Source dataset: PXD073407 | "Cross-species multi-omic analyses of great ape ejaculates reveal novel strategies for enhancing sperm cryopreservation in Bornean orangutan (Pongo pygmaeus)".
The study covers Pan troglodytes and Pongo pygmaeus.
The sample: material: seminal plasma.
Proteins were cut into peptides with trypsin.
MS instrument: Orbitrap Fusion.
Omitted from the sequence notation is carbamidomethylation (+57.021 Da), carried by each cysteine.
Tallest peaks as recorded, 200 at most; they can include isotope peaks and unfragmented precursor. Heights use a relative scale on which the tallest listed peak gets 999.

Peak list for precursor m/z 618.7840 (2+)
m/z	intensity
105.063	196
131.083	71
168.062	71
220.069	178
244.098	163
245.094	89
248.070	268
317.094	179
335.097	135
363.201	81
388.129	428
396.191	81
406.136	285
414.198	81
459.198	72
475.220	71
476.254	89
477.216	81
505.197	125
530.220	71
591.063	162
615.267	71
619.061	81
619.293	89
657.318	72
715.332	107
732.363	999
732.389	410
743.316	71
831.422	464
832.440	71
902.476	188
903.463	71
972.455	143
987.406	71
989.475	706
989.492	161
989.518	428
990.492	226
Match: SCSAVGAQNSQK 90%
PTMs: only the fixed ones
Calculated mass: 1235.5564 Da
Mass error: -2.4 ppm
Intensity explained: 51%
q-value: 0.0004
Protein's organism: Pan troglodytes
Neutral mass: 1235.553 Da
Labelled peaks: y4 476.25, y7 732.36, y8 831.42, y9 902.48, y10 989.49, b2 248.07, b3 335.10, b4 406.14, b5 505.20, y6-18 657.32, y7-17 715.33, y10-17 972.46, b3-18 317.09, b4-18 388.13, b7-18 615.27, b8-18 743.32